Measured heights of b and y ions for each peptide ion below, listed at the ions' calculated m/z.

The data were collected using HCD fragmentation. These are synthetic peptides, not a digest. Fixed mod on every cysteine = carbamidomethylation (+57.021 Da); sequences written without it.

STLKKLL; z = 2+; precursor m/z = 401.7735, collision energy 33
mz 132.102 intensity 81 [y(1)];
mz 189.087 intensity 64 [b(2)];
mz 245.186 intensity 17 [y(2)];
mz 302.171 intensity 5 [b(3)];
mz 307.734 intensity 28 [y(5)^2];
mz 336.226 intensity 13 [b(6)^2];
mz 358.257 intensity 60 [y(6)^2];
mz 373.281 intensity 81 [y(3)];
mz 430.266 intensity 10 [b(4)];
mz 501.376 intensity 100 [y(4)];
mz 558.361 intensity 28 [b(5)];
mz 614.460 intensity 52 [y(5)];
mz 671.445 intensity 31 [b(6)];
mz 715.508 intensity 4 [y(6)]

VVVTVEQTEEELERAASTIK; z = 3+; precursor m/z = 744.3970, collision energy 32
mz 147.113 intensity 12 [y(1)];
mz 199.144 intensity 100 [b(2)];
mz 260.197 intensity 8 [y(2)];
mz 298.213 intensity 14 [b(3)];
mz 361.245 intensity 5 [y(3)];
mz 399.260 intensity 11 [b(4)];
mz 448.277 intensity 8 [y(4)];
mz 498.329 intensity 1 [b(5)];
mz 519.314 intensity 3 [y(5)];
mz 559.314 intensity 2 [y(10)^2];
mz 590.351 intensity 3 [y(6)];
mz 623.836 intensity 4 [y(11)^2];
mz 688.357 intensity 7 [y(12)^2];
mz 738.881 intensity 23 [y(13)^2];
mz 746.452 intensity 3 [y(7)];
mz 802.910 intensity 27 [y(14)^2];
mz 867.431 intensity 71 [y(15)^2];
mz 875.495 intensity 4 [y(8)];
mz 916.965 intensity 49 [y(16)^2];
mz 967.489 intensity 82 [y(17)^2];
mz 988.579 intensity 4 [y(9)];
mz 1017.023 intensity 83 [y(18)^2];
mz 1066.558 intensity 5 [y(19)^2];
mz 1117.621 intensity 3 [y(10)];
mz 1246.664 intensity 5 [y(11)];
mz 1375.706 intensity 4 [y(12)];
mz 1476.754 intensity 4 [y(13)]

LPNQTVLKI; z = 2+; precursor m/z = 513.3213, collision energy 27
mz 132.102 intensity 4 [y(1)];
mz 211.144 intensity 5 [b(2)];
mz 260.197 intensity 15 [y(2)];
mz 373.281 intensity 5 [y(3)];
mz 408.253 intensity 1 [y(7)^2];
mz 447.774 intensity 5 [b(8)^2];
mz 453.246 intensity 3 [b(4)];
mz 456.779 intensity 100 [y(8)^2];
mz 472.349 intensity 2 [y(4)];
mz 554.293 intensity 3 [b(5)];
mz 573.397 intensity 5 [y(5)];
mz 653.362 intensity 17 [b(6)];
mz 701.456 intensity 4 [y(6)];
mz 766.446 intensity 18 [b(7)];
mz 815.499 intensity 18 [y(7)];
mz 894.541 intensity 4 [b(8)];
mz 912.551 intensity 20 [y(8)]

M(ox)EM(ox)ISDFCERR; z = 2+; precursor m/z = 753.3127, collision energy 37
mz 175.119 intensity 62 [y(1)];
mz 277.085 intensity 22 [b(2)];
mz 331.220 intensity 26 [y(2)];
mz 384.185 intensity 100 [y(5)^2];
mz 424.121 intensity 9 [b(3)];
mz 441.698 intensity 6 [y(6)^2];
mz 485.214 intensity 10 [y(7)^2];
mz 541.756 intensity 10 [y(8)^2];
mz 620.293 intensity 5 [y(4)];
mz 679.795 intensity 4 [y(10)^2];
mz 767.362 intensity 28 [y(5)];
mz 882.389 intensity 4 [y(6)];
mz 969.421 intensity 10 [y(7)]

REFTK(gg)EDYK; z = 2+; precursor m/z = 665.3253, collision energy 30
mz 147.113 intensity 17 [y(1)];
mz 286.151 intensity 2 [b(2)];
mz 310.176 intensity 69 [y(2)];
mz 425.203 intensity 8 [y(3)];
mz 433.219 intensity 2 [b(3)];
mz 510.741 intensity 4 [b(7)^2];
mz 534.267 intensity 4 [b(4)];
mz 554.246 intensity 3 [y(4)];
mz 592.273 intensity 4 [b(8)^2];
mz 776.405 intensity 3 [b(5)];
mz 796.384 intensity 1 [y(5)];
mz 905.448 intensity 11 [b(6)];
mz 1020.474 intensity 100 [b(7)];
mz 1044.500 intensity 1 [y(7)];
mz 1173.542 intensity 2 [y(8)];
mz 1183.538 intensity 16 [b(8)]

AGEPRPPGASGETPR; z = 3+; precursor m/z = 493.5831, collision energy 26
mz 129.066 intensity 8 [b(2)];
mz 258.108 intensity 6 [b(3)];
mz 323.661 intensity 3 [y(6)^2];
mz 373.219 intensity 3 [y(3)];
mz 417.217 intensity 1 [b(9)^2];
mz 484.743 intensity 1 [y(10)^2];
mz 502.262 intensity 2 [y(4)];
mz 559.283 intensity 5 [y(5)];
mz 562.794 intensity 2 [y(11)^2];
mz 611.320 intensity 100 [y(12)^2];
mz 646.315 intensity 4 [y(6)];
mz 675.842 intensity 7 [y(13)^2];
mz 704.352 intensity 17 [y(14)^2];
mz 705.368 intensity 3 [b(7)];
mz 774.374 intensity 1 [y(8)];
mz 833.426 intensity 3 [b(9)];
mz 968.480 intensity 1 [y(10)]